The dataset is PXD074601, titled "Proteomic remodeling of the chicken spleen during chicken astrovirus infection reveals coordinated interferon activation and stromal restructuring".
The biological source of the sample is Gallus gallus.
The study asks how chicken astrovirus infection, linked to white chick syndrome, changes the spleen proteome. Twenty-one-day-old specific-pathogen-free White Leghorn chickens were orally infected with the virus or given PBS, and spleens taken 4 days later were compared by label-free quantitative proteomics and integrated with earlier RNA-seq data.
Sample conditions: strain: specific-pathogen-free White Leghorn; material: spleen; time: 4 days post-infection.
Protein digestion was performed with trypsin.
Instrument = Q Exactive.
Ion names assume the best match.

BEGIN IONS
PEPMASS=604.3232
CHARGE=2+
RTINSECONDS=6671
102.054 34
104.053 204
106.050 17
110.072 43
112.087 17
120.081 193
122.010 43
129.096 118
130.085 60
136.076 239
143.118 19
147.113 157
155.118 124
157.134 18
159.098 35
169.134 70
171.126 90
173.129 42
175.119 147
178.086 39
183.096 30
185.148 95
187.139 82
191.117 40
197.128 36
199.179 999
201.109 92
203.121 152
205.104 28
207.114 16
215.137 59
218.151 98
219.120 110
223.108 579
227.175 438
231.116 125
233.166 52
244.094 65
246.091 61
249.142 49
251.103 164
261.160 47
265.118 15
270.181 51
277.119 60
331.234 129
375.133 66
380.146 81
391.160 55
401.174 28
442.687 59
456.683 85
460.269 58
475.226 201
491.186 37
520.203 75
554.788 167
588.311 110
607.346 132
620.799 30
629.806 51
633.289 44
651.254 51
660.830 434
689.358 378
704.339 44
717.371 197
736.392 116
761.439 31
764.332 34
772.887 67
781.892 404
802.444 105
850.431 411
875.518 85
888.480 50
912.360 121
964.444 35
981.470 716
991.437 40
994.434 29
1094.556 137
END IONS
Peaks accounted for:
- 147.113: y1 +K
- 218.151: y2 +A
- 331.234: y3 +L
- 607.346: y5 +FE
- 736.392: y6 +E
- 850.431: y7 +N
- 981.470: y8 +M
- 1094.556: y9 +L
- 227.175: b2 +LL
- 130.085: y1-NH3
- 964.444: y8-NH3
- 199.179: a2
- 375.133: int. MNE
- 391.160: int. NEF
- 520.203: int. NEFE
- 102.054: imm E
- 104.053: imm M
- 120.081: imm F
Peptide candidates:
1. LLMNEFELAK - firm, 99%
Elemental formula: C55H90N12O16S
Monoisotopic mass: 1206.6318 Da
Error: +0.0 ppm
Bond coverage: 8 of 9
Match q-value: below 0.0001
Neutral mass: 1206.632 Da
Order not fixed by the main ion series: F6-E7